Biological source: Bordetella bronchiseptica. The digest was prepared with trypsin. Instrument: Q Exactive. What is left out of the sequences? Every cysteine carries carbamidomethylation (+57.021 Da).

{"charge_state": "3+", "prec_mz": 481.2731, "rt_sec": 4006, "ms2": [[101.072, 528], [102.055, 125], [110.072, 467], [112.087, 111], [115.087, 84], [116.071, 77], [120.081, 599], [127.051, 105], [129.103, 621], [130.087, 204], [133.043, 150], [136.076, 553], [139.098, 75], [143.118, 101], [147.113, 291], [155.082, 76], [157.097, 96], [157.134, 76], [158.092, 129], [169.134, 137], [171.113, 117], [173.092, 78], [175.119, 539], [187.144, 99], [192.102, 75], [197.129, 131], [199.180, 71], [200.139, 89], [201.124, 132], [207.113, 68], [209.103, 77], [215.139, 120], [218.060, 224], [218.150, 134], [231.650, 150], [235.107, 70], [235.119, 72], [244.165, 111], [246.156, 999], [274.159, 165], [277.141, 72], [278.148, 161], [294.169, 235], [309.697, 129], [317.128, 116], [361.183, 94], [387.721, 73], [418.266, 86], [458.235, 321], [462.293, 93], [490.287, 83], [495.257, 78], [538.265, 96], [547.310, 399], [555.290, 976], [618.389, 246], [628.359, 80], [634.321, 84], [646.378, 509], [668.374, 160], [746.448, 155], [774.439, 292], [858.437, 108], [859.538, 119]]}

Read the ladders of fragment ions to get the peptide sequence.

The 3+ precursor at m/z 481.2731 corresponds to a neutral mass of 1440.797 Da.

y series, C-terminal residue first, counted from water plus a proton (19.018):
y1 175.119: +156.101 = R
y2 246.156: +71.037 = A
y3 361.183: +115.027 = D
y4 458.235: +97.052 = P
y5 555.290: +97.055 = P
y6 668.374: +113.084 = L/I
Beyond the last y ion, up to the whole peptide (MH+): 773.43 = a gap (residues unknown)

Reading the b ions from the N-terminus, with a proton (1.007) as the start:
b2 294.169: +293.162 = perhaps H + R (order unknown)
b4 490.287: +196.118 = perhaps P + V (order unknown)
b5 547.310: +57.023 = G
b6 646.378: +99.068 = V
b7 774.439: +128.061 = Q

Sequence with mass gaps: <gap 293.162><gap 196.118>GVQLPPDAR. Read L as L or I.

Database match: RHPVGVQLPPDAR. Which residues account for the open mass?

- RH: calculated 293.160, observed 293.162
- PV: calculated 196.121, observed 196.118
Total: 1440.795 Da calculated, 1440.797 Da from the precursor.

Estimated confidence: confident
Fragment annotation: 101.072 (imm Q); 110.072 (imm H); 112.087 (imm R-17); 129.103 (internal VG-28); 157.097 (internal VG); 158.092 (y1-17); 169.134 (internal PV-28); 175.119 (y1); 197.129 (internal PV); 235.119 (internal HP); 246.156 (y2); 274.159 (b5^2+); 277.141 (b2-17); 278.148 (y5^2+); 294.169 (b2); 361.183 (y3); 387.721 (b7^2+); 458.235 (y4); 462.293 (a4); 490.287 (b4); 538.265 (y5-17); 547.310 (b5); 555.290 (y5); 646.378 (b6); 668.374 (y6); 746.448 (a7); 774.439 (b7)